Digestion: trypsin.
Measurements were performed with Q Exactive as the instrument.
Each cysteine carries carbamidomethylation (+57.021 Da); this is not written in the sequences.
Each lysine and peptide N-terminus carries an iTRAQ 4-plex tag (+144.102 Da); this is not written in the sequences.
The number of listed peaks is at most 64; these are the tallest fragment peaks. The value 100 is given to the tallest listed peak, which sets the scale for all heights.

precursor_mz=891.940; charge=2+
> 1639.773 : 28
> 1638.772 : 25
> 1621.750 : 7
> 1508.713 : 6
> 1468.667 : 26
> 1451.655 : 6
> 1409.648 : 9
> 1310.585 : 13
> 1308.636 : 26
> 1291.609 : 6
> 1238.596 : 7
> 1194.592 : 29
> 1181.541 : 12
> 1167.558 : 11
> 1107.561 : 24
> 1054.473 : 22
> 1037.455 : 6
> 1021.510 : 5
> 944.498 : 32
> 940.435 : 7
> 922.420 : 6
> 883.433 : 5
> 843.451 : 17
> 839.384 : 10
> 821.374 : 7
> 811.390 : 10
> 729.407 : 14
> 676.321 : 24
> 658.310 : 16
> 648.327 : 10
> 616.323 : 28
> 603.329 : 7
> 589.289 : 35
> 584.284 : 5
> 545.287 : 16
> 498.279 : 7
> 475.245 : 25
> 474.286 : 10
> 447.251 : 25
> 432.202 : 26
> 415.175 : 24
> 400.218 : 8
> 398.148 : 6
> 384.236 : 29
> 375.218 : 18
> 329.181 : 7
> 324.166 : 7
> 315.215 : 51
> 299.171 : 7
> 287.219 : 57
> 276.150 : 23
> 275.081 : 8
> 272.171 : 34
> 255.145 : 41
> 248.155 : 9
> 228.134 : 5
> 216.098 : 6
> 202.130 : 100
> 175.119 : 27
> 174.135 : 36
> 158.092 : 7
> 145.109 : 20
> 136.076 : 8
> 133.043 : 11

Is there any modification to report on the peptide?
No.

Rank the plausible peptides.
* GICNSYTNLAICPR, 99%

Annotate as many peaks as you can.
133.043 Imm-C(cam), 136.076 Imm-Y, 145.109 cleaved tag, 158.092 y1-NH3+, 174.135 a1+, 175.119 y1+, 202.130 b1+, 216.098 int(TN), 228.134 int(NL), 255.145 y2-NH3+, 272.171 y2+, 275.081 int(CN), 287.219 a2+, 299.171 int(NLA), 315.215 b2+, 329.181 int(TNL), 400.218 int(TNLA), 415.175 y3-NH3+, 432.202 y3+, 447.251 a3+, 475.245 b3+, 545.287 y4+, 589.289 b4+, 616.323 y5+, 648.327 a5+, 658.310 b5-H2O+, 676.321 b5+, 729.407 y6+, 811.390 a6+, 821.374 b6-H2O+, 839.384 b6+, 843.451 y7+, 883.433 prec-NH3++, 922.420 b7-H2O+, 940.435 b7+, 944.498 y8+, 1037.455 b8-NH3+, 1054.473 b8+, 1107.561 y9+, 1167.558 b9+, 1194.592 y10+, 1238.596 b10+, 1291.609 y11-NH3+, 1308.636 y11+, 1468.667 y12+

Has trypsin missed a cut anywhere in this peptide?
Missed sites: 0.

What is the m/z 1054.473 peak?
Peak at m/z 1054.473, assigned b8+: the first 8 residues (GICNSYTN), charge 1+.

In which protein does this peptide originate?
Predicted gene 1096 (Gm1096, A0ABA7IXB7), residues 148 to 161.